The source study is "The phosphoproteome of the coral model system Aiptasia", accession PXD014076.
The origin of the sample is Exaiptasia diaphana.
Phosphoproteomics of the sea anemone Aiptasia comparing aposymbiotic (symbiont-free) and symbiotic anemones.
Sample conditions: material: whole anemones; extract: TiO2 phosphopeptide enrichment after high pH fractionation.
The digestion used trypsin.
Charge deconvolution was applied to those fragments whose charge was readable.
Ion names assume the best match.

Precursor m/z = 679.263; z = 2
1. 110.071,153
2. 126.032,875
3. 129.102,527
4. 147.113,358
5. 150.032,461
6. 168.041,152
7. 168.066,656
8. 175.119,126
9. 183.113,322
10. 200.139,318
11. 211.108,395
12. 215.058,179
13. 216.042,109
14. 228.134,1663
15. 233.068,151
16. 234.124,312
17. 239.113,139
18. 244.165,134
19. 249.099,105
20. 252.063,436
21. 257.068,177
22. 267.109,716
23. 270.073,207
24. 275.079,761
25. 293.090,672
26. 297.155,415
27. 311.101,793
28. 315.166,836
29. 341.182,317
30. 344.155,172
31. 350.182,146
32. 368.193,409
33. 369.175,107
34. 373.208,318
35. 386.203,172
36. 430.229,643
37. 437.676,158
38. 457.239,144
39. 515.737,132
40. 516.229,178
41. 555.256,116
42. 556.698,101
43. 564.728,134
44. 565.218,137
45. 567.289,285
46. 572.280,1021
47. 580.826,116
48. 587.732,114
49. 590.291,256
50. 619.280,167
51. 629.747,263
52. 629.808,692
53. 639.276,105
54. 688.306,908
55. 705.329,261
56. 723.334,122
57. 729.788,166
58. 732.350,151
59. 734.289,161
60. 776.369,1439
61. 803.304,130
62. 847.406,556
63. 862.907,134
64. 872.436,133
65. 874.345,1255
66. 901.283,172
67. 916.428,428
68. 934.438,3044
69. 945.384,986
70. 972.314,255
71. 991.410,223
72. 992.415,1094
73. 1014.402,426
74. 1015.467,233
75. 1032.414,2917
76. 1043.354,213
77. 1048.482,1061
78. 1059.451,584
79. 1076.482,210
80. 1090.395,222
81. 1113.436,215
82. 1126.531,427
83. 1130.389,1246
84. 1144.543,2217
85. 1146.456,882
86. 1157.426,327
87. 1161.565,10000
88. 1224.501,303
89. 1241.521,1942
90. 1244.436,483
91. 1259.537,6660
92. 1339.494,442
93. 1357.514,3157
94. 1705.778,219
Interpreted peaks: Imm-H 110.071, y1-H2O 129.102, y1 147.113, a2 200.139, b2-NH3 211.108, b2 228.134, b3-H2O 297.155, b3 315.166, int NSAA 344.155, b4-H2O 368.193, b4-NH3 369.175, y3 373.208, b4 386.203, y4 430.229, y8-H3PO4++ 437.676, b5 457.239, y10-H2O++ 556.698, y5 567.289, y6 734.289, y7-H3PO4 803.304, y8-H3PO4 874.345, y7 901.283, y9-H3PO4 945.384, y8 972.314, y10-H3PO4 1032.414, y9 1043.354, b11-H3PO4 1113.436, y10 1130.389, y11-H3PO4 1146.456, y11 1244.436, parent 1357.514
Potential peptides: {"LNSAAS[Phospho]S[Phospho]HGPEK": "99%"}
PTMs: phosphorylation on S6 and phosphorylation on S7 | Elemental formula: C49H82N16O25P2 | Theoretical neutral mass: 1356.5112 Da | Explained intensity: 30% | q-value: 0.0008 | From protein: EF-hand domain-containing protein (A0A913X465) | Position in protein: 128-139 | Neutral mass: 1356.511 Da | Residues the ladder does not order: P10-E11